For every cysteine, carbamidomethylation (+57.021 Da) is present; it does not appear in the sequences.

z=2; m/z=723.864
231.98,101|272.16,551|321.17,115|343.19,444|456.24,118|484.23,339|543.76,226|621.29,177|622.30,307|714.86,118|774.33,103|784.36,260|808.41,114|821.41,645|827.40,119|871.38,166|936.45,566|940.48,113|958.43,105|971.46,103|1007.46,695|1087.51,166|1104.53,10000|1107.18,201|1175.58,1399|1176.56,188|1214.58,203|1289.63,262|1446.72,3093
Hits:
#1 SALAPADSLHYSSK (confident, 99%)
Modified residues: none; Chemical formula: C63H99N17O22; Calculated monoisotopic mass: 1445.7151 Da; Matched intensity: 74%; Bonds covered: 8 of 13; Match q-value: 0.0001; Protein match: Calcium-transporting ATPase (PDIGIT_LOCUS15074, A0A9W4UU39); Location: 459-472; Protein's organism: Periconia digitata; Residues the ladder does not order: S1-L3, S8-L9, S12-K14
Peaks accounted for: [(272.16, "b3"), (321.17, "y3"), (343.19, "b4"), (484.23, "y4"), (543.76, "y10-H2O++"), (621.29, "y5"), (714.86, "p-H2O++"), (808.41, "b9-H2O"), (821.41, "y7"), (936.45, "y8"), (1007.46, "y9"), (1087.51, "y10-NH3"), (1104.53, "y10"), (1175.58, "y11")]

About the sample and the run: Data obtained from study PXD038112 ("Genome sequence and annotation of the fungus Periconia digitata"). Organism(s): Periconia digitata. Cleavage enzyme: trypsin. Which instrument? timsTOF Pro.